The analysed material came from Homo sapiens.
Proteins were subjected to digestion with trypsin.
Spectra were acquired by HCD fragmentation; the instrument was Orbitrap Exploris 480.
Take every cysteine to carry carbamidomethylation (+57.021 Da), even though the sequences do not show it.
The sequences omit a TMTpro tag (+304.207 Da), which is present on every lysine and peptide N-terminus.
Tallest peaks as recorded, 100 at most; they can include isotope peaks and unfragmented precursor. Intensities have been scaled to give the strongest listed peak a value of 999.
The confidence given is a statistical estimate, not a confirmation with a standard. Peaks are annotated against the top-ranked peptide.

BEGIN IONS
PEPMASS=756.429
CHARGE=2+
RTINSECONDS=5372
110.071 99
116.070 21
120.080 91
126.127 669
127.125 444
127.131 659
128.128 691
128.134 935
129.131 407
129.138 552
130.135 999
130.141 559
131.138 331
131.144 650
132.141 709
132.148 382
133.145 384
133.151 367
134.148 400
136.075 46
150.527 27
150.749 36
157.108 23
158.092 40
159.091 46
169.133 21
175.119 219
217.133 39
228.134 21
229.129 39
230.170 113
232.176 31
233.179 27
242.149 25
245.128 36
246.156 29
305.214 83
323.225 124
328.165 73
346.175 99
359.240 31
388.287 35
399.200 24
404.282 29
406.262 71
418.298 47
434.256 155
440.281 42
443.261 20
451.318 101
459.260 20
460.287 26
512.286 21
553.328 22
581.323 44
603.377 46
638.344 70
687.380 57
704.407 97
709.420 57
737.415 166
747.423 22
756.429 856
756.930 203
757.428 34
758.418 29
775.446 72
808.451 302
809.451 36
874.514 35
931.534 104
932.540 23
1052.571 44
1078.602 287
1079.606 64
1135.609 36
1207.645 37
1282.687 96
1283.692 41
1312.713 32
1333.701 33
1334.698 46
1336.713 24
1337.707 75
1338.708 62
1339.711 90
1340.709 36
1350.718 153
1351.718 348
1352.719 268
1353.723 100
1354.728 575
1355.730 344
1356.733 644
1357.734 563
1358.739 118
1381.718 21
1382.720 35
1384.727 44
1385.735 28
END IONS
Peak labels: 120.080 = Imm-F, 126.127 = reporter, 127.125 = reporter, 127.131 = reporter, 128.128 = reporter, 128.134 = reporter, 129.131 = reporter, 129.138 = reporter, 130.135 = reporter, 130.141 = reporter, 131.138 = reporter, 131.144 = reporter, 132.141 = reporter, 132.148 = reporter, 133.145 = reporter, 133.151 = reporter, 134.148 = reporter, 157.108 = y1-H2O+, 158.092 = y1-NH3+, 175.119 = y1+, 228.134 = GVA internal, 229.129 = y2-NH3+, 246.156 = y2+, 305.214 = tag ion, 328.165 = PFT-H2O internal, 346.175 = PFT internal, 359.240 = y3+, 406.262 = a1+, 434.256 = b1+, 443.261 = y4-NH3+, 459.260 = PFTI internal, 460.287 = y4+, 553.328 = a2+, 581.323 = b2+, 638.344 = b3+, 687.380 = y6-NH3+, 704.407 = y6+, 709.420 = a4+, 737.415 = b4+, 747.423 = precursor-H2O++, 756.429 = precursor++, 756.930 = precursor++ isotope, 757.428 = precursor++ 2nd isotope, 758.418 = y7-NH3+, 775.446 = y7+, 808.451 = b5+, 809.451 = b5+ isotope, 874.514 = y8+, 931.534 = y9+, 932.540 = y9+ isotope, 1052.571 = b7+, 1078.602 = y10+, 1079.606 = y10+ isotope, 1135.609 = b8-H2O+
Suggested sequence: Q(deam)FGVAPFTIAR
Chance of being right: 99%
Mods: deamidation on Q1
Chemical formula: C65[13C]7H111N15[15N]2O18
Calculated monoisotopic mass: 1510.8469 Da
Share of listed intensity explained: 73%
Bonds covered: 9 of 10
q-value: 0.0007
Protein match: Collagen alpha-3(VI) chain (COL6A3, P12111)
Residues: 1361-1371
Species: Homo sapiens
Precursor neutral mass: 1510.843 Da